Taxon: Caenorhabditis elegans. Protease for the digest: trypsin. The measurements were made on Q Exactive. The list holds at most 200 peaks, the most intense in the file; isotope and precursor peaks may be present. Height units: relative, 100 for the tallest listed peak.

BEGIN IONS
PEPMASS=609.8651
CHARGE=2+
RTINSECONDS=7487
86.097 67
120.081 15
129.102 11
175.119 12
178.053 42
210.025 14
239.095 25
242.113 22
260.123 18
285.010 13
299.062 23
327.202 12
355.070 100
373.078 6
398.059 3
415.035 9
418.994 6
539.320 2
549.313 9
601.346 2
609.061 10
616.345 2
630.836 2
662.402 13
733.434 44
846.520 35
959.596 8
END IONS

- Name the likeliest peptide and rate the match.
  #1 TGTIIAINFIR	firm

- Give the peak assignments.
  86.097: Imm-L/I | 120.081: Imm-F | 175.119: y1+ | 242.113: b3-H2O+ | 260.123: b3+ | 539.320: b6-H2O+ | 549.313: y4+ | 601.346: parent-NH3++ | 662.402: y5+ | 733.434: y6+ | 846.520: y7+ | 959.596: y8+